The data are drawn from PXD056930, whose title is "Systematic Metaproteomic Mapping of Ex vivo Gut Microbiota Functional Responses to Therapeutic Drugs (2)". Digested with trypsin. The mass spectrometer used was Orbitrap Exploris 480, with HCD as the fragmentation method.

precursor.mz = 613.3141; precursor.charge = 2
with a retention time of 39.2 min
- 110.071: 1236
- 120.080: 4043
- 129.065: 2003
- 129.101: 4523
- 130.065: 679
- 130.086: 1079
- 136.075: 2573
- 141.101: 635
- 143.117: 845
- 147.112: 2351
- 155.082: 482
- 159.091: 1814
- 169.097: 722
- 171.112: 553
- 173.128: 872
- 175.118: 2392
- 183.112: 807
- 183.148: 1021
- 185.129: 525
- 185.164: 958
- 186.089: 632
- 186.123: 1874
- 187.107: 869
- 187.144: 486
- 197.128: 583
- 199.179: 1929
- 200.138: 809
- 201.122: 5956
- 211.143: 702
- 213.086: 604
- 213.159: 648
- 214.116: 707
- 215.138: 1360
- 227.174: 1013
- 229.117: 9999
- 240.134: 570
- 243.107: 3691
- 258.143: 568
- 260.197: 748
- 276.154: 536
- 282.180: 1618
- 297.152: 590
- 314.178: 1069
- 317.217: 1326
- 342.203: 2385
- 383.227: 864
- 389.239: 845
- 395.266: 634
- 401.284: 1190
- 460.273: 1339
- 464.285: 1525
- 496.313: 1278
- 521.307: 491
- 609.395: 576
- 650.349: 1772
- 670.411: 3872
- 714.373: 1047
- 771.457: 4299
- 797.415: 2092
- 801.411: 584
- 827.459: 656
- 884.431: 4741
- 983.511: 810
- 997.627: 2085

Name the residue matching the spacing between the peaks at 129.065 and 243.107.
The gap amounts to 114.042; the matching residue is asparagine (N) at residue mass 114.043.

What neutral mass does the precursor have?
With 1.00728 as the proton mass, (m/z − 1.00728) × 2 = 1224.614 Da.

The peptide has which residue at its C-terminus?
Lysine (K)

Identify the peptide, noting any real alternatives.
GANVSFGEFGLK (98%)

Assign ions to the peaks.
{"120.080": "Imm-F", "129.065": "b2", "129.101": "y1-H2O", "130.086": "y1-NH3", "147.112": "y1", "243.107": "b3", "260.197": "y2", "317.217": "y3", "464.285": "y4", "650.349": "y6", "797.415": "y7", "983.511": "y9"}

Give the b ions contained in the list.
b2 and b3.

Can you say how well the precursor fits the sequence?
The deviation from the calculated m/z of 613.3142 is -0.2 ppm.